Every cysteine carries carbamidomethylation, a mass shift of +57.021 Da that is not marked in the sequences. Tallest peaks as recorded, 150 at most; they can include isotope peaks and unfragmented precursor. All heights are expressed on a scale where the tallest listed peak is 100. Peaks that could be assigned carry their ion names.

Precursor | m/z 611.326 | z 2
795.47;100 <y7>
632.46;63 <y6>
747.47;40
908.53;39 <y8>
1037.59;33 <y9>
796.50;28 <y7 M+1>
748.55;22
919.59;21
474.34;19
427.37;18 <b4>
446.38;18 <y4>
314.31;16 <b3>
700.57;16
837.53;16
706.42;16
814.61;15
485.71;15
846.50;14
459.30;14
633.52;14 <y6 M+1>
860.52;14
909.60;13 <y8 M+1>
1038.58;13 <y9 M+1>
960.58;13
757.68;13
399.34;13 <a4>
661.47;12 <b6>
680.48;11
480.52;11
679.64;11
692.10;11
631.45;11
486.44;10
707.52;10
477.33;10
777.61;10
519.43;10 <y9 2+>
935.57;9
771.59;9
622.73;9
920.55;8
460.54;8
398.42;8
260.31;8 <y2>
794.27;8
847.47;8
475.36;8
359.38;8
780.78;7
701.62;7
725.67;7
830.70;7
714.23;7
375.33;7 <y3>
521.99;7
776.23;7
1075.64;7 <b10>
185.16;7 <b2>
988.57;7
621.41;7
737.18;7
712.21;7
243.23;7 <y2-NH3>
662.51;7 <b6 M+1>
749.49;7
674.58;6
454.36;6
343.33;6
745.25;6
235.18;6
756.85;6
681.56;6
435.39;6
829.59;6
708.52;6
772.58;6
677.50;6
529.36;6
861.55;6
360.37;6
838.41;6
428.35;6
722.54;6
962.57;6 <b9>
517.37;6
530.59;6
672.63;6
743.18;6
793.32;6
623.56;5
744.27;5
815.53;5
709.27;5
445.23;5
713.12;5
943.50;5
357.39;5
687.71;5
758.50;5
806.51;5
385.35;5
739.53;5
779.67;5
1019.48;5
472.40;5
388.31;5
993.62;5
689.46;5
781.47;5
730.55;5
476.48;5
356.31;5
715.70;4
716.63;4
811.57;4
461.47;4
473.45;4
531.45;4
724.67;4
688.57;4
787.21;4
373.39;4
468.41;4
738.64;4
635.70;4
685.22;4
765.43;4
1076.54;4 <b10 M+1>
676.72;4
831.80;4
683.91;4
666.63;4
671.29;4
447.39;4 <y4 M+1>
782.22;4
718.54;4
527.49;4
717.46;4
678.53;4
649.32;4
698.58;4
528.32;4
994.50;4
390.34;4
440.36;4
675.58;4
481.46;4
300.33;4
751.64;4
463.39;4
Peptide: ALELYADADLK (confidence 99%)
Elemental formula: C55H88N12O19
Explained intensity: 33%
Backbone bonds with an ion: 9 of 10
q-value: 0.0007

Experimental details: Recorded for this sample: organism: Bdellovibrio bacteriovorus; material: cells; extract: sucrose gradient top fraction (soluble cytosolic proteins); method: LTQ Orbitrap Velos, CID, 120 min stepped gradient. Digestion: trypsin. These are CID spectra. Fragment tolerance: 0.5 m/z.